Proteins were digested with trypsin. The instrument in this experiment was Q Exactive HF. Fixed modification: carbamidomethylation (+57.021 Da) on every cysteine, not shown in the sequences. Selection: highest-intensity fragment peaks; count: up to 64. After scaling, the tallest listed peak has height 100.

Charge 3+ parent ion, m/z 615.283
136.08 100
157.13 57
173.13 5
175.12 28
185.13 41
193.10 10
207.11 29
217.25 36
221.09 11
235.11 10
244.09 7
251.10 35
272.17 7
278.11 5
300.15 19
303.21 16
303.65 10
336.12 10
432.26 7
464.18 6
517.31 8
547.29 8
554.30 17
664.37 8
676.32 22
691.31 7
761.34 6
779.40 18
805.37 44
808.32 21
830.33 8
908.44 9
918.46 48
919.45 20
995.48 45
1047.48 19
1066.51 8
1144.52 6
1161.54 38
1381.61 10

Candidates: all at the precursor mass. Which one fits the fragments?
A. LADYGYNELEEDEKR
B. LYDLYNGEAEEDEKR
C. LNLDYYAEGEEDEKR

Final answer: A, LADYGYNELEEDEKR.

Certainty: 0.99
Labelled peaks:
immonium Y: 136.08
a2: 157.13
y7: 918.46
y6: 805.37
b2: 185.13
y9: 1161.54
y1: 175.12
y5: 676.32
y8: 1047.48
b3: 300.15
y2: 303.21
int. YG: 221.09
int. YG-CO: 193.10
y11: 1381.61
int. DYG: 336.12
y4: 547.29
int. NE: 244.09
y3: 432.26
y11²⁺: 691.31
y9-NH3: 1144.52
int. GYNE: 464.18
int. YN: 278.11